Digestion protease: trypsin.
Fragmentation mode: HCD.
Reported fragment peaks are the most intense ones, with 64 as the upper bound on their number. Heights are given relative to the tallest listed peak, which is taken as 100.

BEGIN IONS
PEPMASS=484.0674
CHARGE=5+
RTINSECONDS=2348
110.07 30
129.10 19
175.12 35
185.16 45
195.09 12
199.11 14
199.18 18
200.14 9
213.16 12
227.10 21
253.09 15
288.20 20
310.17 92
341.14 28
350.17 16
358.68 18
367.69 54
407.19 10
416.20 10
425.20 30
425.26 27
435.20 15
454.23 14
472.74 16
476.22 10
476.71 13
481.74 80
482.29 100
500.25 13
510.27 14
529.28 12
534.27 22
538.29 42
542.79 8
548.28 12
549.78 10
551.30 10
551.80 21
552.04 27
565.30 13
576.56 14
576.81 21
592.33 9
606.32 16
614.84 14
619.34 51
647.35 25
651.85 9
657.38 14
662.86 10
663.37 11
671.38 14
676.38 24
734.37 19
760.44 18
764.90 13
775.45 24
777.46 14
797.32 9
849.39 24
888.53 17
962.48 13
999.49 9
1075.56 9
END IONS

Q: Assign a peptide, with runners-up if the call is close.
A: IVYRDLKPENILLDDHGHIR
Confidence in the match: 99%

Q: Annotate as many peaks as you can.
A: y5 2+ 310.17, y8 2+ 481.74, y6 2+ 367.69, y5 619.34, a2 185.16, y9 2+ 538.29, y1 175.12, H immonium 110.07, y7 2+ 425.20, int PEN 341.14, y3 425.26, b5 647.35, y7 849.39, int VYRD 534.27, int PE 227.10, y2 288.20, y6 734.37, b6 760.44, y6-H2O 2+ 358.68, b7 888.53, b10-NH3 2+ 606.32, y8-H2O 2+ 472.74, int YRD 435.20, int DH 253.09, int PE-CO 199.11, b10 2+ 614.84, y13 3+ 510.27, b11 2+ 671.38, int PENI 454.23, y8 962.48, y13 2+ 764.90, int HG 195.09, b2 213.16, int YRDL 548.28, y9-H2O 2+ 529.28, b11-NH3 2+ isotope 663.37, b11-NH3 2+ 662.86, y7-H2O 2+ 416.20, y9 1075.56, y11 2+ 651.85

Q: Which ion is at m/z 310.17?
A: For m/z 310.17, the assignment is y5 2+: the last 5 residues (HGHIR), charge 2+.

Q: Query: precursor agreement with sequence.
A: Using the theoretical m/z of 484.0677, one obtains an error of -0.7 ppm.